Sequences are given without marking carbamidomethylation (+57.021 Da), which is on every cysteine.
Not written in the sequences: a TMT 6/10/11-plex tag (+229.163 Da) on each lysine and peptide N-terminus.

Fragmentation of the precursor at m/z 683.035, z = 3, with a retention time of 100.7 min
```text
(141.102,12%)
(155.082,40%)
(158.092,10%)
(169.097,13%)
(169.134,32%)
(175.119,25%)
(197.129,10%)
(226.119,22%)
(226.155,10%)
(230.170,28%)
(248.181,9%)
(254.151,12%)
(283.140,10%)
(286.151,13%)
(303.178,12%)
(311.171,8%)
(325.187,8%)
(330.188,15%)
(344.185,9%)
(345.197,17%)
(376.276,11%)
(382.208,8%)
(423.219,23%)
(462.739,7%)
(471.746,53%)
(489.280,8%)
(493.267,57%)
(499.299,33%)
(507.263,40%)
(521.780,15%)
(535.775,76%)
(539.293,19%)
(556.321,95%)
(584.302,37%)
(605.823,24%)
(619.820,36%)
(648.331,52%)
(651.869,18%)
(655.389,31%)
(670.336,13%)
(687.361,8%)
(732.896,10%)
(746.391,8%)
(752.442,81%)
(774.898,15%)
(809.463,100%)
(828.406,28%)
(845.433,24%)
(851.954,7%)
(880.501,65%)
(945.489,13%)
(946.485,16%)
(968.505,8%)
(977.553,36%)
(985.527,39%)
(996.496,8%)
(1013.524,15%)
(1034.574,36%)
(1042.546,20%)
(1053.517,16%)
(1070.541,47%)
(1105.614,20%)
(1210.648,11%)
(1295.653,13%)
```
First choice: DRGETGPAGPAGPVGPVGAR (99%)
Modified residues: only the fixed ones; Formula: C84[13C]4H144N27[15N]O28; Theoretical neutral mass: 2046.0809 Da; Intensity explained: 86%; Cleavages seen: 14 of 19; Protein: Collagen alpha-1(I) chain (COL1A1, P02452); Peptide ends: one end was not made by the enzyme; Stretches of unproven order: R2-E4, T5-G6, P16-V17, G18-A19
Peak identities: int. PA-CO 141.10, int. GP 155.08, y1-NH3 158.09, int. PA 169.10, int. PV-CO 169.13, y1 175.12, int. PV 197.13, int. GPA 226.12, whole tag 230.17, int. GPV 254.15, int. GPAG 283.14, y3-NH3 286.15, y3 303.18, int. GPVG 311.17, int. AGPV 325.19, b4^2 344.19, b1 345.20, b6^2 423.22, b7-H2O^2 462.74, b7^2 471.75, y11^2 489.28, y5 499.30, b8^2 507.26, b9^2 535.78, y6-NH3 539.29, y6 556.32, b10^2 584.30, b11^2 619.82, b12^2 648.33, y7 655.39, b4-NH3 670.34, b4 687.36, b14^2 746.39, y8 752.44, b15^2 774.90, y9 809.46, b6-NH3 828.41, b6 845.43, y19^2 851.95, y10 880.50, y11 977.55, a8 985.53, b8-NH3 996.50, b8 1013.52, y12 1034.57, a9 1042.55, b9-NH3 1053.52, b9 1070.54, y13 1105.61, b12 1295.65

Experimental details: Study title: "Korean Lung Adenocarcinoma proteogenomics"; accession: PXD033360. The sample under study is from Homo sapiens. Recorded for this sample: material: lung tissue; clinical group: never-smoker lung adenocarcinoma without EGFR or ALK alteration; extract: tryptic peptides, high-pH reversed-phase fraction, global proteome; fraction: 18. Proteolytic enzyme: trypsin. For these measurements the instrument was Q Exactive and fragmentation was done by HCD.